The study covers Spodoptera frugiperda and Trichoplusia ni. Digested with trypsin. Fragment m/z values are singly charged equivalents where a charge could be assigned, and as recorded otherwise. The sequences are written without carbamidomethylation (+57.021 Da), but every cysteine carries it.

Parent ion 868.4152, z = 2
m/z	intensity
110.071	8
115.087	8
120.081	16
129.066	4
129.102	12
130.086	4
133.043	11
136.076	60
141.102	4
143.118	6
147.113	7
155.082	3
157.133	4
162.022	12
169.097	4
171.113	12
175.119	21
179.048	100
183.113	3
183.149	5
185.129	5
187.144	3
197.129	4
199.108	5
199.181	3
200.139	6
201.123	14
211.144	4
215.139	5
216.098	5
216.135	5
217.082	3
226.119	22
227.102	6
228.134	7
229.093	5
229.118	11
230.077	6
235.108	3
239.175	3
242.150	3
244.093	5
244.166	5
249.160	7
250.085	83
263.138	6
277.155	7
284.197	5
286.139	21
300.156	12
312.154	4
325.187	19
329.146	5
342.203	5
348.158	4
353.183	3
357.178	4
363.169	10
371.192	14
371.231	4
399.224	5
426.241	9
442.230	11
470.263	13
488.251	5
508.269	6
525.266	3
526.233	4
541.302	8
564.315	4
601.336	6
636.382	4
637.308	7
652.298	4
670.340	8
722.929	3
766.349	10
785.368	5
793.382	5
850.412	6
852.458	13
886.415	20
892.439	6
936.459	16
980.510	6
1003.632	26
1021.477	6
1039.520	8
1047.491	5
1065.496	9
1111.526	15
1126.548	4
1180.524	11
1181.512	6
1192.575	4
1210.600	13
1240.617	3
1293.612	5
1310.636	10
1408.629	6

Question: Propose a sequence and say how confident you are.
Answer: VADLAAEDTPQVYLAC (prob. 99%)

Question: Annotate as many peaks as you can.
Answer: 179.048 is y(1), 250.085 is y(2), 136.076 is imm(Y), 226.119 is internal PQ, 286.139 is b(3), 886.415 is b(9), 325.187 is internal PQV, 1111.526 is b(11), 201.123 is internal DL-CO, 371.192 is internal ADLA, 1210.600 is b(12), 470.263 is b(5), 171.113 is b(2), 300.156 is internal ADL, 133.043 is imm(C(cam)), 229.118 is internal DL, 363.169 is y(3), 670.340 is b(7), 541.302 is b(6), 249.160 is internal YL-CO, 277.155 is internal YL, 228.134 is internal QV, 263.138 is internal VY, 850.412 is y(7), 601.336 is internal PQVYL, 143.118 is a(2), 200.139 is internal QV-CO, 199.108 is internal TP, 185.129 is internal LA, 488.251 is internal PQVY, 399.224 is b(4), 785.368 is b(8), 526.233 is y(4), 371.231 is a(4), 157.133 is internal LA-CO, 1192.575 is b(12)-H2O, 217.082 is internal DT

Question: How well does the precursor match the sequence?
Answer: Error +1.4 ppm vs. calculated m/z 868.4140.